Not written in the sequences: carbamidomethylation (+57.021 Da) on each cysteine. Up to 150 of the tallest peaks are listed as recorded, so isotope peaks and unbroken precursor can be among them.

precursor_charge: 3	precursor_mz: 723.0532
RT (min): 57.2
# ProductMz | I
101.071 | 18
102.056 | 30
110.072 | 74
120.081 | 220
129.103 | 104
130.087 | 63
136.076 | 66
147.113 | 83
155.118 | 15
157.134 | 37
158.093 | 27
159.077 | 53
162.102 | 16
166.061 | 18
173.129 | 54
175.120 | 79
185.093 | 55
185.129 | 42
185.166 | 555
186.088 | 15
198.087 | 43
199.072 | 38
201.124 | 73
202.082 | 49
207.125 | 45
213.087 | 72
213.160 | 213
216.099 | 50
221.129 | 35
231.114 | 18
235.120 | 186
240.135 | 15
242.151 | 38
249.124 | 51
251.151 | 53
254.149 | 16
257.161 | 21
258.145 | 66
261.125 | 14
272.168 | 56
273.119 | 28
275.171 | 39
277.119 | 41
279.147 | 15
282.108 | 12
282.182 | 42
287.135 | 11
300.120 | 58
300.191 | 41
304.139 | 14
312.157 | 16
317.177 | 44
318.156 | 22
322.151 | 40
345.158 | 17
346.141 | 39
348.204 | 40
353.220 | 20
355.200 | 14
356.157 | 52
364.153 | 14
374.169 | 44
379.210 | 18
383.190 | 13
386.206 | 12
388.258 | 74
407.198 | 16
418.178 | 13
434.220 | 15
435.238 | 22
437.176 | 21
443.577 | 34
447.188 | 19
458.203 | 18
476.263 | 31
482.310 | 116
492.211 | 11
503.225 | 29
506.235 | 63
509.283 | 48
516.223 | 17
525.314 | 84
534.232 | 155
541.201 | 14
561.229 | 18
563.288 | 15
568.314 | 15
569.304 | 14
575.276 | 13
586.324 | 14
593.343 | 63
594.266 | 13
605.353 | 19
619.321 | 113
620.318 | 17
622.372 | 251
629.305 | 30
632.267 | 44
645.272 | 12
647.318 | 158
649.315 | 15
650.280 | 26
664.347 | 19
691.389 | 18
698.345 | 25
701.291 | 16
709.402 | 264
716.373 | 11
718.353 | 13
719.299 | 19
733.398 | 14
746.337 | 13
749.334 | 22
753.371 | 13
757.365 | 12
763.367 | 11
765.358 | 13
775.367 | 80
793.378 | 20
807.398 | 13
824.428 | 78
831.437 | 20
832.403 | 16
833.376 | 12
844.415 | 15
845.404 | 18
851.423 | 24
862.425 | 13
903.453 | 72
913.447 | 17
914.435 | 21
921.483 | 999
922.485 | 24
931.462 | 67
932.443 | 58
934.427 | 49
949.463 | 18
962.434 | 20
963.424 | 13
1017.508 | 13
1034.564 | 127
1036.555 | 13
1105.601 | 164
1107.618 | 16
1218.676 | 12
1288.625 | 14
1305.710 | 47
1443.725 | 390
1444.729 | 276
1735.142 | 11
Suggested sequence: VLSANTFESIALPDSPHLQK
Estimated probability: 99%
Calculated monoisotopic mass: 2166.1321 Da | Precursor error: +2.6 ppm | Explained intensity: 68% | Stretches of unproven order: V1-L2, A4-T6
Matched peaks: 147.113 = y1 +K | 275.171 = y2 +Q | 388.258 = y3 +L | 525.314 = y4 +H | 622.372 = y5 +P | 709.402 = y6 +S | 355.200 = y6++ | 824.428 = y7 +D | 921.483 = y8 +P | 1034.564 = y9 +L | 1105.601 = y10 +A | 1218.676 = y11 +I | 1305.710 = y12 +S | 213.160 = b2 +VL | 300.191 = b3 +S | 586.324 = b6 +ANT | 733.398 = b7 +F | 862.425 = b8 +E | 949.463 = b9 +S | 129.103 = y1-H2O | 130.087 = y1-NH3 | 257.161 = y2-H2O | 258.145 = y2-NH3 | 691.389 = y6-H2O | 807.398 = y7-NH3 | 282.182 = b3-H2O | 353.220 = b4-H2O | 568.314 = b6-H2O | 844.415 = b8-H2O | 845.404 = b8-NH3 | 931.462 = b9-H2O | 932.443 = b9-NH3 | 185.166 = a2 | 157.134 = int IA-CO | 158.093 = int AN-CO | 159.077 = int SA | 173.129 = int LS-CO | 185.093 = int SP | 185.129 = int IA | 186.088 = int AN | 198.087 = int NT-H2O | 201.124 = int LS | 207.125 = int PH-CO | 213.087 = int PD | 216.099 = int NT | 221.129 = int TF-CO | 231.114 = int TF-H2O | 235.120 = int PH | 242.151 = int LQ | 249.124 = int TF | 251.151 = int HL | 273.119 = int SAN | 277.119 = int FE | 282.108 = int PDS-H2O | 287.135 = int ANT | 300.120 = int PDS | 304.139 = int SPH-H2O | 322.151 = int SPH | 346.141 = int FES-H2O | 348.204 = int PHL | 364.153 = int FES | 374.169 = int SANT | 379.210 = int HLQ | 386.206 = int LSAN | 435.238 = int SPHL | 437.176 = int DSPH | 476.263 = int PHLQ | 492.211 = int NTFE | 534.232 = int PDSPH | 647.318 = int PDSPHL | 101.071 = imm(Q) | 102.056 = imm(E) | 110.072 = imm(H) | 120.081 = imm(F) | 922.485 = y8 13C

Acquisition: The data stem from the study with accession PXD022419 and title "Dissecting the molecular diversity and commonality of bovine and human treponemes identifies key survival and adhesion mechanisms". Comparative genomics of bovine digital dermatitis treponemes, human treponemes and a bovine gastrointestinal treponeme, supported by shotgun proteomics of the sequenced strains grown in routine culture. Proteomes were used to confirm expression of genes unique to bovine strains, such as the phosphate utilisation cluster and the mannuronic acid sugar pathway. Conditions of this sample: material: cell pellet. The proteins had been digested by trypsin. Instrument of acquisition: Q Exactive.